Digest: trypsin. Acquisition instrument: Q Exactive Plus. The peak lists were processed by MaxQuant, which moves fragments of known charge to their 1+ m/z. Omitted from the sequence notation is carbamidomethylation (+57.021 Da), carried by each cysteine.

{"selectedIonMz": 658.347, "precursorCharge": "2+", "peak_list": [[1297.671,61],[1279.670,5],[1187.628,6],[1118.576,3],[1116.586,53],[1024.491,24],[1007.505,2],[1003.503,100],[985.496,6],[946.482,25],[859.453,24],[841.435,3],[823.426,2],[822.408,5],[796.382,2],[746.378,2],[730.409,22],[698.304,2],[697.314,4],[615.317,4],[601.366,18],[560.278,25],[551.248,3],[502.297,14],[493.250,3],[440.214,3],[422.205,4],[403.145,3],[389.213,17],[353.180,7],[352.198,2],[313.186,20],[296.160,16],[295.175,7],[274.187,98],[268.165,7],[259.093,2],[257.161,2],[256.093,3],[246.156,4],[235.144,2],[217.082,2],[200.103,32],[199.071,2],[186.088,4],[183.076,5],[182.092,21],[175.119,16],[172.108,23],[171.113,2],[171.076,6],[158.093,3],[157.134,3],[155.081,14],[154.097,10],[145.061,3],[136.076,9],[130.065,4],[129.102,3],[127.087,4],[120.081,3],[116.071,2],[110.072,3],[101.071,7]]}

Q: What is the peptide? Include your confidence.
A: QAIGSEEVIDVR
Match confidence: 0.99

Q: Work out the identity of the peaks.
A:
- a1, 101.071
- GS internal, 145.061
- y1-NH3, 158.093
- IG internal, 171.113
- a2, 172.108
- y1, 175.119
- b2-H2O, 182.092
- b2-NH3, 183.076
- SE-H2O internal, 199.071
- b2, 200.103
- SE internal, 217.082
- y2-NH3, 257.161
- EE internal, 259.093
- y2, 274.187
- b3-H2O, 295.175
- b3-NH3, 296.160
- b3, 313.186
- b4-H2O, 352.198
- b4-NH3, 353.180
- y3, 389.213
- GSEE internal, 403.145
- b5-NH3, 440.214
- y9-H2O²⁺, 493.250
- y4, 502.297
- y5, 601.366
- b7-H2O, 697.314
- b7-NH3, 698.304
- y6, 730.409
- b8-H2O, 796.382
- y7-H2O, 841.435
- y7, 859.453
- y8, 946.482
- y9-H2O, 985.496
- y9, 1003.503
- b10-H2O, 1024.491
- y10, 1116.586
- y11, 1187.628